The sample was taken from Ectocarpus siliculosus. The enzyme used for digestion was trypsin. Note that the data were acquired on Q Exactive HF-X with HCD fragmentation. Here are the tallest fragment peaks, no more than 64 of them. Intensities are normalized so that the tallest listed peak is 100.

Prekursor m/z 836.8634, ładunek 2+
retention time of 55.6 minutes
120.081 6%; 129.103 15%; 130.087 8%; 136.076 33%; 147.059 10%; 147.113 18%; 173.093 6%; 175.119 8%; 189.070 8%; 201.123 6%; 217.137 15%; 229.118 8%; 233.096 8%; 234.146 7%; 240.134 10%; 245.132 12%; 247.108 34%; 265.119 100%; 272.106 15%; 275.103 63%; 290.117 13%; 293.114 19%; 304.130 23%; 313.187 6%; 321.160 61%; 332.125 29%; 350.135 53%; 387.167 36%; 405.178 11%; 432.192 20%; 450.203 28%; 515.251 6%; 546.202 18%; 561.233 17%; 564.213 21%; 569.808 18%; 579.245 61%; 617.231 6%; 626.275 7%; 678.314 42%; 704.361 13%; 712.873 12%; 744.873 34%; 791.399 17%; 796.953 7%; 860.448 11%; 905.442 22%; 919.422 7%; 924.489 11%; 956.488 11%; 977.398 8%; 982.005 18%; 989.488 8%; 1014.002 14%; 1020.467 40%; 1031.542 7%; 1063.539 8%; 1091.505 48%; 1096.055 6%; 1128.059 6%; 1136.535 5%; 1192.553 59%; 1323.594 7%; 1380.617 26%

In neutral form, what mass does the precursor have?
Multiplying (m/z − 1.00728) by 2 gives a neutral mass of 1671.712 Da.

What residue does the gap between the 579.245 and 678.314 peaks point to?
The residue matching the gap of 99.069 is valine (V), residue mass 99.068.

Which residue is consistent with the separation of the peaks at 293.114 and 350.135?
Difference 57.021, in line with glycine (G) (residue mass 57.021).

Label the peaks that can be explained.
m/z 147.113: y1 +K
m/z 321.160: y2 +C(pam)
m/z 450.203: y3 +E
m/z 579.245: y4 +E
m/z 678.314: y5 +V
m/z 791.399: y6 +L
m/z 905.442: y7 +N
m/z 1020.467: y8 +D
m/z 1091.505: y9 +A
m/z 1192.553: y10 +T
m/z 1323.594: y11 +M
m/z 1380.617: y12 +G
m/z 293.114: b2 +EY
m/z 350.135: b3 +G
m/z 129.103: y1-H2O
m/z 130.087: y1-NH3
m/z 304.130: y2-NH3
m/z 432.192: y3-H2O
m/z 561.233: y4-H2O
m/z 275.103: b2-H2O
m/z 332.125: b3-H2O
m/z 564.213: b5-H2O
m/z 977.398: b9-H2O
m/z 265.119: a2
m/z 173.093: int TA
m/z 189.070: int GM
m/z 201.123: int VE-CO
m/z 229.118: int VE
m/z 233.096: int MT
m/z 272.106: int GMT-H2O
m/z 290.117: int GMT
m/z 136.076: Y immonium

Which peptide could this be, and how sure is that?
EYGMTADNLVEEC(pam)K, 90%

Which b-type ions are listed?
b2 and b3.